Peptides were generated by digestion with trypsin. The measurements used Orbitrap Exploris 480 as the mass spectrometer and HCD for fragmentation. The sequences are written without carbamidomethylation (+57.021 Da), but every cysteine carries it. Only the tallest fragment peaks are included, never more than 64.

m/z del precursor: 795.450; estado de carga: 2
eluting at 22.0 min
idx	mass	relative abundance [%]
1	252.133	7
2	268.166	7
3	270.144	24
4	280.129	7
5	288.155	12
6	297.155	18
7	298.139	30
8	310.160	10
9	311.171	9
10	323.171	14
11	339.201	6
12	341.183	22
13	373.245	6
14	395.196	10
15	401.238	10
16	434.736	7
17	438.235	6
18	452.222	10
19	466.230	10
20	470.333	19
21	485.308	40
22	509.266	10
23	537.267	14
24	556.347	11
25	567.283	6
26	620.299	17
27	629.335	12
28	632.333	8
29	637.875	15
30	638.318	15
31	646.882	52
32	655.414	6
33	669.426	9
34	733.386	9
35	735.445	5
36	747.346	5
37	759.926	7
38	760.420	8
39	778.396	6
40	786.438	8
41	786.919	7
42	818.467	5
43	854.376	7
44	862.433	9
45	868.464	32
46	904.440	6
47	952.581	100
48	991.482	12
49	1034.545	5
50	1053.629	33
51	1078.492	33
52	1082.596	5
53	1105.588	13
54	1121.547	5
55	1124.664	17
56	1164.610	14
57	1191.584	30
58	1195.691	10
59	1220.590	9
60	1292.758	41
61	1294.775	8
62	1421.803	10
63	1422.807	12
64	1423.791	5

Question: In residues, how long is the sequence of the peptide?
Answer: 17 residues in total.

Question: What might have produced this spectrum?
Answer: APEPAATPSVLAPAVAK
How sure: 99%

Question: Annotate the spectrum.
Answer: 952.581 -> y10, 646.882 -> y14^2, 1292.758 -> y14, 485.308 -> y5, 1053.629 -> y11, 298.139 -> b3, 270.144 -> a3, 341.183 -> internal-PAAT, 1124.664 -> y12, 620.299 -> b7-18, 638.318 -> b7, 637.875 -> y14-18^2, 537.267 -> b6, 1105.588 -> b12, 1422.807 -> y15 M+1, 556.347 -> y6, 1421.803 -> y15, 395.196 -> b4, 1195.691 -> y13, 466.230 -> b5, 669.426 -> y7, 786.438 -> prec-18^2, 280.129 -> b3-18, 759.926 -> y16^2, 268.166 -> internal-PAV, 339.201 -> internal-APAV, 438.235 -> a5, 1034.545 -> b11

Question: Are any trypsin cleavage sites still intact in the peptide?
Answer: It has none.

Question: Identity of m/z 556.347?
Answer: For m/z 556.347, the assignment is y6: the last 6 residues (APAVAK), charge 1+.

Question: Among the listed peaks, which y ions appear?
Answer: y5, y6, y7, y10, y11, y12, y13, y14, y15 and y16.

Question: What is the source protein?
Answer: DnaK family protein (MXAN_6605, Q1CY00), residues 558 to 574.